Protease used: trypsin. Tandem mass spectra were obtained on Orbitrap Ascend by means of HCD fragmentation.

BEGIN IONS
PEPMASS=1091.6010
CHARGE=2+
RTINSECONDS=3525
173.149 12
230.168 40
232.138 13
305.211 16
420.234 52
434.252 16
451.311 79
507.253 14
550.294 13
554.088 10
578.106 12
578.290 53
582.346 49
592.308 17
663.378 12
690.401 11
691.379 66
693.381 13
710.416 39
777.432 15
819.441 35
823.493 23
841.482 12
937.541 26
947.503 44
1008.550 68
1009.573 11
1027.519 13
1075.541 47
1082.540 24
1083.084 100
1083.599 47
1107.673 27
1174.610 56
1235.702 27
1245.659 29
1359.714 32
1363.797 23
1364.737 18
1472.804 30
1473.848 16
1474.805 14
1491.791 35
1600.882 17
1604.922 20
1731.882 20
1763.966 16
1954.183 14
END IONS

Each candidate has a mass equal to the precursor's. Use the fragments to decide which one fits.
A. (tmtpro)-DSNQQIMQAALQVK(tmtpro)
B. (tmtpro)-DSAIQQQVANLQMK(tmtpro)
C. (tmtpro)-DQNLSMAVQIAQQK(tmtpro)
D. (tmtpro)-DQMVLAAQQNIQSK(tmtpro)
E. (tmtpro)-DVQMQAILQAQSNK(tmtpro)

B = (tmtpro)-DSAIQQQVANLQMK(tmtpro).

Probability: 99%
Fragment matches:
1083.08 precursor-NH3++
451.31 y1
691.38 b4
1174.61 b8
420.23 b1
582.35 y2
947.50 b6
710.42 y3
1491.79 y10
819.44 b5
1359.71 b10
1472.80 b11
1245.66 b9
1235.70 y8
1107.67 y7
937.54 y5
823.49 y4
1731.88 b13
1604.92 y11
1600.88 b12
305.21 tag ion
1474.81 y10-NH3
693.38 y3-NH3